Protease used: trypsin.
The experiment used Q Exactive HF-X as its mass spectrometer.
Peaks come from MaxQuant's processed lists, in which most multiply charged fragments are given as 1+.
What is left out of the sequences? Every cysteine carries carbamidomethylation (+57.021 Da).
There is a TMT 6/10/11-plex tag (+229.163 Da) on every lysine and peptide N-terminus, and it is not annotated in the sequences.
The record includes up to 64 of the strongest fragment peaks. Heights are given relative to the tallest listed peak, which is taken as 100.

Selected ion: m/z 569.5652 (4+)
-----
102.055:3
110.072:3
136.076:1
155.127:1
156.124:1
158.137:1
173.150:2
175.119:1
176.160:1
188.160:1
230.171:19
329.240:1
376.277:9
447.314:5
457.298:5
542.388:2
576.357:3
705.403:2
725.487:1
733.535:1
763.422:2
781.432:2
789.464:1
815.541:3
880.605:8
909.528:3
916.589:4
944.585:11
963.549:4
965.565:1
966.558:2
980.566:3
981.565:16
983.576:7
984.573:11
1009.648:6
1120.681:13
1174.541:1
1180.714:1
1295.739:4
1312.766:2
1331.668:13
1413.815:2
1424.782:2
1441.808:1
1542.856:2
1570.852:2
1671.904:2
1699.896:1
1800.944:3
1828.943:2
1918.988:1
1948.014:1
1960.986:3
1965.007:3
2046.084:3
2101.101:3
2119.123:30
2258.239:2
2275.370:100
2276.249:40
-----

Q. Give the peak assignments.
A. 102.055 -> imm(E); 230.171 -> cleaved tag; 329.240 -> b1; 376.277 -> y1; 447.314 -> y2; 576.357 -> y3; 705.403 -> y4; 815.541 -> b3; 916.589 -> a4; 944.585 -> b4; 1180.714 -> b6-NH3; 1295.739 -> b7-NH3; 1312.766 -> b7; 1331.668 -> y9; 1413.815 -> a8; 1424.782 -> b8-NH3; 1441.808 -> b8; 1542.856 -> a9; 1570.852 -> b9; 1671.904 -> a10; 1699.896 -> b10; 1800.944 -> a11; 1828.943 -> b11

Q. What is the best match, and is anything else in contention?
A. VKEEPRDEEEEAK
Probability: 0.99

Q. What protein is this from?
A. DNA-directed RNA polymerase III subunit RPC4 (POLR3D, P05423), residues 219 to 231.

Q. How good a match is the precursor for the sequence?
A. We calculate m/z 569.5651, so the error is +0.2 ppm.

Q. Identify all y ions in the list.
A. y1, y2, y3, y4 and y9.

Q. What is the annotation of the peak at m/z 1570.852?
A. The identity of the m/z 1570.852 peak is b9: the first 9 residues (VKEEPRDEE), charge 1+.